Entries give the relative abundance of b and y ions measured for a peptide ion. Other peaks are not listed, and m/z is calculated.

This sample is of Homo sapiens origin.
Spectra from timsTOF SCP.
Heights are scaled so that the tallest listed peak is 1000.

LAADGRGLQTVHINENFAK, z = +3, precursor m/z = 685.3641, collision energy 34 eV
218.150 / 144 y2; 256.166 / 255 b3; 365.218 / 464 y3; 371.193 / 59 b4; 441.743 / 412 b9(2+)
479.261 / 510 y4; 486.749 / 935 y8(2+); 492.267 / 163 b10(2+); 536.283 / 497 y9(2+); 541.801 / 386 b11(2+)
586.807 / 510 y10(2+); 608.304 / 320 y5; 610.331 / 1000 b12(2+); 650.836 / 431 y11(2+); 666.873 / 673 b13(2+)
722.347 / 575 y6; 723.894 / 477 b14(2+); 735.889 / 444 y13(2+); 754.421 / 216 b8; 788.416 / 359 b15(2+)
835.431 / 425 y7; 842.450 / 569 y15(2+); 845.437 / 510 b16(2+); 882.479 / 137 b9; 918.971 / 556 b17(2+)
935.482 / 627 y17(2+); 954.490 / 379 b18(2+); 971.000 / 288 y18(2+); 972.490 / 248 y8; 983.527 / 386 b10
1082.595 / 59 b11

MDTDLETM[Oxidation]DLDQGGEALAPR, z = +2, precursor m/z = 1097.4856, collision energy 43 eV
272.172 / 1000 y2; 343.209 / 628 y3; 348.122 / 463 b3; 456.293 / 678 y4; 463.149 / 388 b4
527.330 / 463 y5; 576.233 / 347 b5; 656.373 / 455 y6; 705.276 / 339 b6; 713.394 / 248 y7
770.416 / 331 y8; 806.324 / 545 b7; 898.474 / 421 y9; 953.359 / 488 b8; 1013.501 / 446 y10
1126.585 / 74 y11; 1296.497 / 347 b11; 1388.647 / 570 y13

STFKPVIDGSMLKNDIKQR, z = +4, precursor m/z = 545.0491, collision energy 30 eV
272.682 / 436 y4(2+); 431.272 / 584 y3; 451.264 / 604 y7(2+); 464.250 / 535 b4; 507.806 / 614 y8(2+)
544.357 / 713 y4; 561.303 / 515 b5; 573.327 / 406 y9(2+); 645.353 / 515 y11(2+); 659.383 / 1000 y5
660.372 / 555 b6; 702.867 / 842 y12(2+); 702.881 / 406 b13(2+); 759.409 / 515 y13(2+); 759.903 / 198 b14(2+)
773.426 / 683 y6; 773.456 / 287 b7; 808.943 / 426 y14(2+); 857.469 / 594 y15(2+); 901.521 / 456 y7
1014.605 / 525 y8

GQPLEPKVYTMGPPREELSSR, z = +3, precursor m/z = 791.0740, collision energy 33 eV
283.140 / 81 b3; 349.183 / 439 y3; 396.224 / 276 b4; 462.267 / 398 y4; 525.267 / 626 b5
564.294 / 447 y10(2+); 591.310 / 463 y5; 680.338 / 813 y12(2+); 750.414 / 81 b7; 761.870 / 943 y13(2+)
811.404 / 1000 y14(2+); 849.483 / 309 b8; 875.451 / 447 y15(2+); 876.453 / 195 y7; 923.978 / 1000 y16(2+)
988.499 / 480 y17(2+); 1093.567 / 236 y19(2+)

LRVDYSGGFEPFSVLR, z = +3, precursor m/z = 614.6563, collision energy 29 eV
270.192 / 403 b2; 288.203 / 470 y2; 311.190 / 709 y5(2+); 359.716 / 657 y6(2+); 369.261 / 425 b3
387.271 / 507 y3; 396.206 / 754 b7(2+); 424.237 / 537 y7(2+); 424.717 / 403 b8(2+); 474.303 / 589 y4
484.288 / 366 b4; 498.251 / 739 b9(2+); 621.372 / 575 y5; 647.351 / 284 b5; 718.425 / 1000 y6
734.383 / 231 b6; 791.405 / 172 b7; 847.467 / 67 y7; 848.426 / 530 b8; 994.536 / 194 y8
995.495 / 164 b9; 1124.537 / 202 b10

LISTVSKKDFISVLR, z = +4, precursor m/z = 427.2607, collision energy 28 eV
288.203 / 776 y2; 387.271 / 553 y3; 474.303 / 566 y4; 587.388 / 1000 y5; 734.456 / 737 y6
849.483 / 382 y7; 977.578 / 500 y8

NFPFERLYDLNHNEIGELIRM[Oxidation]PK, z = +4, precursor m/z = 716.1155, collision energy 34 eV
262.119 / 485 b2; 274.155 / 691 y4(2+); 359.171 / 587 b3; 387.239 / 917 y6(2+); 391.201 / 577 y3
396.195 / 247 b6(2+); 451.760 / 711 y7(2+); 480.271 / 577 y8(2+); 547.302 / 546 y4; 601.334 / 227 y10(2+)
658.356 / 474 y11(2+); 660.386 / 454 y5; 726.885 / 1000 y12(2+); 773.470 / 639 y6; 783.906 / 680 y13(2+)
791.383 / 268 b6; 840.448 / 526 y14(2+); 897.962 / 546 y15(2+); 951.960 / 536 b15(2+); 959.534 / 485 y8
979.494 / 495 y16(2+); 1044.992 / 577 b17(2+)